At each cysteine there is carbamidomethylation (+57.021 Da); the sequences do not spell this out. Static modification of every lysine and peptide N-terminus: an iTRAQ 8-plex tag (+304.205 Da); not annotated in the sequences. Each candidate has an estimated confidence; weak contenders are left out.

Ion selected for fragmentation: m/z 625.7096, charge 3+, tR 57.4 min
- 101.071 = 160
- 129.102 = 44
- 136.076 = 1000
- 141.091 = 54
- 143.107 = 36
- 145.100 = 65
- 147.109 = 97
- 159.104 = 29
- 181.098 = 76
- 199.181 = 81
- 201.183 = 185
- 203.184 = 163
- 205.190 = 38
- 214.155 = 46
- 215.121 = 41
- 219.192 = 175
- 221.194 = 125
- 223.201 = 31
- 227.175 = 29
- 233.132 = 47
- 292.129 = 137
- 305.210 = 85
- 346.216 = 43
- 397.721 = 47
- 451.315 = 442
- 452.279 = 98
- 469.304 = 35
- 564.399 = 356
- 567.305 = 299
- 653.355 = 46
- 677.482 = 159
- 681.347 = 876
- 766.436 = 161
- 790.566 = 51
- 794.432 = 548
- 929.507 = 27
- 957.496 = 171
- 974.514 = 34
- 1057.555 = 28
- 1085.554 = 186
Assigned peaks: 451.32 is y1, 564.40 is y2, 677.48 is y3, 790.57 is y4, 452.28 is b1, 567.31 is b2, 681.35 is b3, 794.43 is b4, 957.50 is b5, 1085.55 is b6, 653.36 is a3, 766.44 is a4, 1057.56 is a6, 199.18 is int(II-CO), 227.18 is int(II), 292.13 is int(YQ), 101.07 is imm. Q, 136.08 is imm. Y, 305.21 is cleaved tag
Candidate: FDNIYQIILK (confidence 0.99)
Mods: only the fixed ones
Formula: C75[13C]14H143N19[15N]2O22
Theoretical neutral mass: 1874.1127 Da
Precursor mass error: -3.0 ppm
Bond coverage: 9 of 9
Measured neutral mass: 1874.107 Da
Residues whose order the peaks leave open: none

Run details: The sample originates from Capra hircus. Experimental condition: strain: Anhui white goat; material: ovary; itraq mix: prepubertal and pubertal ovaries. The digestion used trypsin. Mass spectrometer used: Q Exactive HF.